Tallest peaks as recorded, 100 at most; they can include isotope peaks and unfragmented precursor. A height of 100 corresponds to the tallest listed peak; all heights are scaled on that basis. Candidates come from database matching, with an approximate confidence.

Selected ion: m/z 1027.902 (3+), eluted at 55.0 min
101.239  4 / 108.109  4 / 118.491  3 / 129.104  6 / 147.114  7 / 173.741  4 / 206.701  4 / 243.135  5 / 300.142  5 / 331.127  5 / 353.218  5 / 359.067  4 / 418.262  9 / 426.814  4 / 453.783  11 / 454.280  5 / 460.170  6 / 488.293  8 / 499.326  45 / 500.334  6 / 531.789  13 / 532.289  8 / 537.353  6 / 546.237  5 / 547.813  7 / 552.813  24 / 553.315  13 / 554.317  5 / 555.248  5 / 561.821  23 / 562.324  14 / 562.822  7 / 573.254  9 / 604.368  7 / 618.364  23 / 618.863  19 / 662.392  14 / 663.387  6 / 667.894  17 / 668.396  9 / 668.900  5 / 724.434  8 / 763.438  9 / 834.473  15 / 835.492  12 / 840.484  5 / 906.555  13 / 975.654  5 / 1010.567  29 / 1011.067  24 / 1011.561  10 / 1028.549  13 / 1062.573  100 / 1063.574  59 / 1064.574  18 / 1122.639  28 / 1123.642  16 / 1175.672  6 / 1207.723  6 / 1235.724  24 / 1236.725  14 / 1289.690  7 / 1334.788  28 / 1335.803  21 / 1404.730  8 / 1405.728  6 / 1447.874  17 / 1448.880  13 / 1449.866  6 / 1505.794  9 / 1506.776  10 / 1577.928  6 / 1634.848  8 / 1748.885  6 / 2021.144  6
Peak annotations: y1-H2O 129.104, y1 147.114, internal EI 243.135, internal PMA 300.142, internal TDN 331.127, internal PAAI 353.218, b8(2+) 418.262, b9(2+) 453.783, internal ETDN 460.170, b10-H2O(2+) 488.293, y5 499.326, y5 M+1 500.334, y10(2+) 531.789, y10(2+) M+1 532.289, b5 537.353, b11-H2O(2+) 552.813, b11-H2O(2+) M+1 553.315, b11(2+) 561.821, b11(2+) M+1 562.324, b11(2+) M+2 562.822, b12(2+) 618.364, b12(2+) M+1 618.863, y6 662.392, b13(2+) 667.894, b13(2+) M+1 668.396, b13(2+) M+2 668.900, b14(2+) 724.434, y7 763.438, y8 834.473, b9 906.555, b19(2+) 1010.567, b19(2+) M+1 1011.067, b19(2+) M+2 1011.561, y10 1062.573, y10 M+1 1063.574, y10 M+2 1064.574, b11 1122.639, b11 M+1 1123.642, y11 1175.672, a12 1207.723, b12 1235.724, b12 M+1 1236.725, y12 1289.690, b13 1334.788, y13 1404.730, y13 M+1 1405.728, b14 1447.874, b14 M+1 1448.880, y14 1505.794, y15 1634.848
Possible identities:
1) ARPIVANLASEIVIETDNLPMATYPAAIK 99%
Molecular formula: C138H229N35O42S; Calculated monoisotopic mass: 3080.6580 Da; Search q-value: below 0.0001

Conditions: Recorded for this sample: material: cells; genotype: wild type; treatment: electron donor: methanol; dose: 20 mM; medium: sulfate basal medium with cobalt and vitamin B12; time: mid-exponential phase. The sample was digested using trypsin. Peptides were fragmented with HCD and the spectra were recorded on Orbitrap Exploris 480.